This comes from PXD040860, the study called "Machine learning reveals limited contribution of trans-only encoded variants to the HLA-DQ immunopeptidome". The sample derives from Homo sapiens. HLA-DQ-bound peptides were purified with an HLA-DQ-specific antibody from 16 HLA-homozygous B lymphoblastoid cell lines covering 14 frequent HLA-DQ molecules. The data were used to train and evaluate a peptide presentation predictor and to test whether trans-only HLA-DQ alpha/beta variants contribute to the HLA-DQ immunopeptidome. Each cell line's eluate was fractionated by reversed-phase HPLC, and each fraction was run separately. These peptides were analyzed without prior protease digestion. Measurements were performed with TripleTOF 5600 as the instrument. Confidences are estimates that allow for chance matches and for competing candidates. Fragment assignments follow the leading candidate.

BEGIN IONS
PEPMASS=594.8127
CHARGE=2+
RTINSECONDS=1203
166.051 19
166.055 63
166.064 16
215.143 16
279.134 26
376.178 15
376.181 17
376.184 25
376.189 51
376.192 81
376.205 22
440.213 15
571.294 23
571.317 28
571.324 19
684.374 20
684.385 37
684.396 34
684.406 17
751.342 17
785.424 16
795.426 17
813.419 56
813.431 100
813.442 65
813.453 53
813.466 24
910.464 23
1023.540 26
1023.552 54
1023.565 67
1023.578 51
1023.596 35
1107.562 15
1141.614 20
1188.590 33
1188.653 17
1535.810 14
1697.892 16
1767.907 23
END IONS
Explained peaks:
* 166.06 = y1
* 279.13 = y2
* 376.19 = y3
* 571.32 = b5
* 684.40 = b6
* 813.43 = b7
* 1023.58 = b9
* 440.21 = b4-18
* 795.43 = b7-18
Peptide call: KEAELLEPLM[+15.9949] (prob. 0.99)
Elemental formula: C52H89N11O18S
Monoisotopic mass: 1187.6108 Da
Mass error: +0.1 ppm
Backbone bonds with an ion: 5 of 9
Source protein: Coatomer subunit beta (COPB1, P53618)
Protein positions: 128-137
Measured neutral mass: 1187.611 Da